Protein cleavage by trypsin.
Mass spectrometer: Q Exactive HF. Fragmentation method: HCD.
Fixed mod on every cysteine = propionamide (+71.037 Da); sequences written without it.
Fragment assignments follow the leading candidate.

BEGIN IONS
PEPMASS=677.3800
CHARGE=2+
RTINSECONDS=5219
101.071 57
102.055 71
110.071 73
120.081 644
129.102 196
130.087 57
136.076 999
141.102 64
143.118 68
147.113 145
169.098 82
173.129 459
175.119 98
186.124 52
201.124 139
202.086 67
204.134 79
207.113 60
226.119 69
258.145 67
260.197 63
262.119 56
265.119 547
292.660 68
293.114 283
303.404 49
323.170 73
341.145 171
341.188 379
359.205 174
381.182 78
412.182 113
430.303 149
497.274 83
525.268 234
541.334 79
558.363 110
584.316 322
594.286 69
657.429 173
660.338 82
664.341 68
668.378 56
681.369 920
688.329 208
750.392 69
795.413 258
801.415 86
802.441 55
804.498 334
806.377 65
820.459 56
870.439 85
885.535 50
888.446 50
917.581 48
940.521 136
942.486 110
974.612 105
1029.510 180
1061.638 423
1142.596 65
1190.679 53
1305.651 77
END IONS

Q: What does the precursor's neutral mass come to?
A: By the relation M = (m/z − 1.00728) × 2, M is 1352.745 Da.

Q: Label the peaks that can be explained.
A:
y1 +K 147.113
y2 +L 260.197
y4 +GL 430.303
y5 +Q 558.363
y6 +V 657.429
y7 +F 804.498
y8 +L 917.581
y9 +G 974.612
y10 +S 1061.638
y11 +E 1190.679
b2 +YE 293.114
y1-H2O 129.102
y1-NH3 130.087
y5-NH3 541.334
a2 265.119
int. SGL 258.145
immonium Q 101.071
immonium E 102.055
immonium F 120.081
immonium Y 136.076

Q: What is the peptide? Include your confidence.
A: YESGLFVQGLLK (confidence 0.99)

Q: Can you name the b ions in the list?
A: b2.

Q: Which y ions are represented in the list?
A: y1, y2, y4, y5, y6, y7, y8, y9, y10 and y11.

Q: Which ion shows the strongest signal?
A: The peak at m/z 136.076 is assigned to immonium Y, which represents the immonium ion of tyrosine.

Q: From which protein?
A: Guanine nucleotide exchange factor C9orf72 (C9orf72, Q96LT7), residues 274 to 285.